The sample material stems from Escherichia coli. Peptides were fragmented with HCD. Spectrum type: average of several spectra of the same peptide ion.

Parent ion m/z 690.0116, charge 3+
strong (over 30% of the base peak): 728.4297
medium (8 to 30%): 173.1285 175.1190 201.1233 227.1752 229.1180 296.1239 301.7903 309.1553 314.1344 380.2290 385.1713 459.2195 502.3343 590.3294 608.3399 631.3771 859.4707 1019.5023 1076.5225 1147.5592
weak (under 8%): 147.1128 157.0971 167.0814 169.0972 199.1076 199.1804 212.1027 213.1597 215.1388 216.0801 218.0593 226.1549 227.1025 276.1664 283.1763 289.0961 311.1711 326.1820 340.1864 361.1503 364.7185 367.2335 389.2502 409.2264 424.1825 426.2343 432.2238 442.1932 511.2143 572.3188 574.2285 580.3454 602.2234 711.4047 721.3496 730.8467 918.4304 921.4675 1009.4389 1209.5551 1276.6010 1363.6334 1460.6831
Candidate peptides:
#1 LSPGPGVPSEAGC[Carbamidomethyl]MPELLTR [99%]
Modified residues: carbamidomethylation on C13
Calculated monoisotopic mass: 2067.0129 Da
Explained intensity: 76%
From protein: Bifunctional protein TrpGD (trpGD, P00904)
Protein positions: 54-73
Annotation:
- 157.0971: int GV
- 173.1285: a2
- 175.1190: y1
- 199.1076: int PE-CO
- 199.1804: int LL-CO
- 201.1233: b2
- 212.1027: int GPG
- 215.1388: int LT
- 218.0593: int GC[Carbamidomethyl]
- 227.1025: int PE
- 227.1752: int LL
- 276.1664: y2
- 289.0961: int AGC[Carbamidomethyl]
- 296.1239: int PSE-H2O
- 309.1553: int PGPG
- 311.1711: int GPGV
- 314.1344: int PSE
- 340.1864: int PEL
- 364.7185: y6++
- 385.1713: int PSEA
- 389.2502: y3
- 442.1932: int PSEAG
- 502.3343: y4
- 580.3454: a7
- 590.3294: b7-H2O
- 602.2234: int PSEAGC[Carbamidomethyl]
- 608.3399: b7
- 631.3771: y5
- 711.4047: y6-NH3
- 728.4297: y6
- 730.8467: y13++
- 859.4707: y7
- 921.4675: b10
- 1019.5023: y8
- 1076.5225: y9
- 1147.5592: y10
- 1209.5551: b13
- 1276.6010: y11
- 1363.6334: y12
- 1460.6831: y13